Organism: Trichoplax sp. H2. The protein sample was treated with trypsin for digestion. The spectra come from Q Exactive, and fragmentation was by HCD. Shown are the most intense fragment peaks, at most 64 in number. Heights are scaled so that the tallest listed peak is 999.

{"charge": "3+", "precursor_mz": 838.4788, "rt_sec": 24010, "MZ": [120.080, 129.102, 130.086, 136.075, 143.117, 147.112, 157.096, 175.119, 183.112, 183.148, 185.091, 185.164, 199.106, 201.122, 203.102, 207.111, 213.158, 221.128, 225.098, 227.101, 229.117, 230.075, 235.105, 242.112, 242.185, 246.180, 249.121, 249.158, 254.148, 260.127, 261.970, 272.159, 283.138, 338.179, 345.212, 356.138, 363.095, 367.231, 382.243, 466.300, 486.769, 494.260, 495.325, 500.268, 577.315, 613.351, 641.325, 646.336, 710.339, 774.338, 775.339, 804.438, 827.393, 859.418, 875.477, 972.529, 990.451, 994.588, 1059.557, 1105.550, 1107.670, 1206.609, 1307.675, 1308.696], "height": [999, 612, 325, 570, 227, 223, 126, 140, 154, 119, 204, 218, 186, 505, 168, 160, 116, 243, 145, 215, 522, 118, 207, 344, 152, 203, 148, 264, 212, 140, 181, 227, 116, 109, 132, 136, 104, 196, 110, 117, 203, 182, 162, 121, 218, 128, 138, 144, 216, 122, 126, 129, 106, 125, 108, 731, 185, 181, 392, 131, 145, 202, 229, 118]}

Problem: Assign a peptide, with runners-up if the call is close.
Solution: VETGILKPGVIVTFSPANITTEVK
P(correct): 0.99
Close rivals: none

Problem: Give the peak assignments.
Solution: 147.11 -> y1; 246.18 -> y2; 577.32 -> y5; 804.44 -> y7; 875.48 -> y8; 972.53 -> y9; 486.77 -> y9²⁺; 1059.56 -> y10; 1307.68 -> y12; 229.12 -> b2; 500.27 -> b5; 613.35 -> b6; 994.59 -> b10; 1107.67 -> b11; 129.10 -> y1-H2O; 130.09 -> y1-NH3; 201.12 -> a2; 254.15 -> internal-PGV; 272.16 -> internal-TGI; 283.14 -> internal-PAN; 367.23 -> internal-PGVI; 382.24 -> internal-KPGV; 466.30 -> internal-PGVIV; 120.08 -> immonium F

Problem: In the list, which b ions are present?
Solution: b2, b5, b6, b10 and b11.

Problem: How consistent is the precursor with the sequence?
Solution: The calculated m/z comes out at 838.4790, for an error of -0.3 ppm.

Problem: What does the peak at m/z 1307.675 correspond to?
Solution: The ion observed at m/z 1307.675 is y12. It represents the last 12 residues (TFSPANITTEVK), charge 1+.